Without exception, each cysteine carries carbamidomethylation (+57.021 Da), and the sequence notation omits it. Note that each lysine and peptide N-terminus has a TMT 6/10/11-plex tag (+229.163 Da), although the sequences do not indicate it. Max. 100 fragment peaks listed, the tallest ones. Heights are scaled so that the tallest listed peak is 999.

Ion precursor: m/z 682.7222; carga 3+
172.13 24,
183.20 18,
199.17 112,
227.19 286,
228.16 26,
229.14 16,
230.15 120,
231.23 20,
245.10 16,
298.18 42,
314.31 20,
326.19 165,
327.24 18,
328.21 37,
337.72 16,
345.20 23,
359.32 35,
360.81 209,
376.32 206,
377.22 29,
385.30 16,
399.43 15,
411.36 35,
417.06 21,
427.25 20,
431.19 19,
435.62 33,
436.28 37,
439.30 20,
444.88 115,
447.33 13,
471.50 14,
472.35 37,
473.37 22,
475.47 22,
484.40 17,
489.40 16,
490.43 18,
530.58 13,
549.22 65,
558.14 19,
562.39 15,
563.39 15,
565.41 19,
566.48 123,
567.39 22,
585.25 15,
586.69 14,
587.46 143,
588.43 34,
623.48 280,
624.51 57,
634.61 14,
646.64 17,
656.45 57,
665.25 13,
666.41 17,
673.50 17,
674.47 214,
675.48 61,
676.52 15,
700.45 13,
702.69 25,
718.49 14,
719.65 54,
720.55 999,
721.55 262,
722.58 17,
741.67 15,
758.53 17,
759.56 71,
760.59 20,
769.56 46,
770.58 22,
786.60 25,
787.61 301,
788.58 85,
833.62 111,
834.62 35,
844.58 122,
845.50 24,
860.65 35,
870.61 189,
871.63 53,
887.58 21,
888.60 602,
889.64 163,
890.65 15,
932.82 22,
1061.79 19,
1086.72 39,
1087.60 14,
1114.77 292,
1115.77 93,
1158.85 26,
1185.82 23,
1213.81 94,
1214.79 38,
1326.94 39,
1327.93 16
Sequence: ELDSITPEVLPGW[Trp->Kynurenin]K
Reliability: 0.90
Could also be: none close
Modifications: oxidation to kynurenine on W13
Formula: C88[13C]8H154N18[15N]2O28
Theoretical neutral mass: 2045.1451 Da
Error: -0.1 ppm
Protein: MICOS complex subunit MIC60 (IMMT, Q16891)
Taxon: Homo sapiens
Neutral mass: 2045.145 Da
Ions assigned: 360.81 is y4(2+), 376.32 is y1, 377.22 is y1 13C, 444.88 is b6(2+), 472.35 is b2, 566.48 is y2, 567.39 is y2 13C, 587.46 is b3, 588.43 is b3 13C, 623.48 is y3, 624.51 is y3 13C, 656.45 is b4-H2O, 674.47 is b4, 675.48 is b4 13C, 720.55 is y4, 721.55 is y4 13C, 759.56 is a5, 769.56 is b5-H2O, 770.58 is b5-H2O 13C, 787.61 is b5, 788.58 is b5 13C, 833.62 is y5, 834.62 is y5 13C, 844.58 is y13(2+), 860.65 is a6, 870.61 is b6-H2O, 871.63 is b6-H2O 13C, 888.60 is b6, 889.64 is b6 13C, 932.82 is y6, 1114.77 is b8, 1115.77 is b8 13C, 1158.85 is y8, 1213.81 is b9, 1214.79 is b9 13C, 1326.94 is b10, 1327.93 is b10 13C

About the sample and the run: The sample comes from Homo sapiens. The digestion used trypsin. For these measurements the instrument was Orbitrap Fusion and fragmentation was done by HCD. Fragments were measured at unit resolution, so match them within 0.5 m/z.